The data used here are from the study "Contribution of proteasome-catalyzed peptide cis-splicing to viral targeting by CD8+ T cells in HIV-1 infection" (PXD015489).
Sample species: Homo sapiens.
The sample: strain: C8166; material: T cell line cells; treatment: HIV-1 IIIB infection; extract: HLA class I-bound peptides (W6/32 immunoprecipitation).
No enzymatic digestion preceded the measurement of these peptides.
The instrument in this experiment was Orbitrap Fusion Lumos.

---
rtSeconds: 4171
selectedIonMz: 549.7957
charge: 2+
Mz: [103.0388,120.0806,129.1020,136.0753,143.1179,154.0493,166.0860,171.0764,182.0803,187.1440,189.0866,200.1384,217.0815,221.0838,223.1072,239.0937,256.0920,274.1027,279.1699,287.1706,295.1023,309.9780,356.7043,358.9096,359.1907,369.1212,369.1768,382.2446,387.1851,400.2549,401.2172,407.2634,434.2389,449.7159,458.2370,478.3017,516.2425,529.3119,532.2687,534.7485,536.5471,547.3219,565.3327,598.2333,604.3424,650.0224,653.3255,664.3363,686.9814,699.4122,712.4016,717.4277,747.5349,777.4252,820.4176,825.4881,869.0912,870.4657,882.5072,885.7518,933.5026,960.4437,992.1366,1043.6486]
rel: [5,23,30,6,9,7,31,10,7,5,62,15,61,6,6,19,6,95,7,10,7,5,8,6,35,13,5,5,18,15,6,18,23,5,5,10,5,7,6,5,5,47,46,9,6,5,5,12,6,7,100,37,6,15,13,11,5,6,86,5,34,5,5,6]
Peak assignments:
| m/z | ion |
|---|---|
| 166.0860 | y(1) |
| 279.1699 | y(2) |
| 407.2634 | y(3) |
| 478.3017 | y(4) |
| 565.3327 | y(5) |
| 712.4016 | y(6) |
| 356.7043 | y(6) 2+ |
| 825.4881 | y(7) |
| 882.5072 | y(8) |
| 217.0815 | b(2) |
| 274.1027 | b(3) |
| 387.1851 | b(4) |
| 820.4176 | b(8) |
| 933.5026 | b(9) |
| 547.3219 | y(5)-H2O |
| 256.0920 | b(3)-H2O |
| 369.1768 | b(4)-H2O |
| 516.2425 | b(5)-H2O |
| 189.0866 | a(2) |
| 359.1907 | a(4) |
| 200.1384 | internal AK |
| 287.1706 | internal SAK |
| 400.2549 | internal SAKL |
| 434.2389 | internal FSAK |
| 120.0806 | imm(F) |
Potential peptides:
1) SEGLFSAKLF | 0.99
Molecular formula: C52H79N11O15
Mass error: +1.0 ppm
Matched intensity: 71%
Bond coverage: 8 of 9
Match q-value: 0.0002
From protein: GTPase-activating protein and VPS9 domain-containing protein 1 (GAPVD1, Q14C86)
Position in protein: 186-195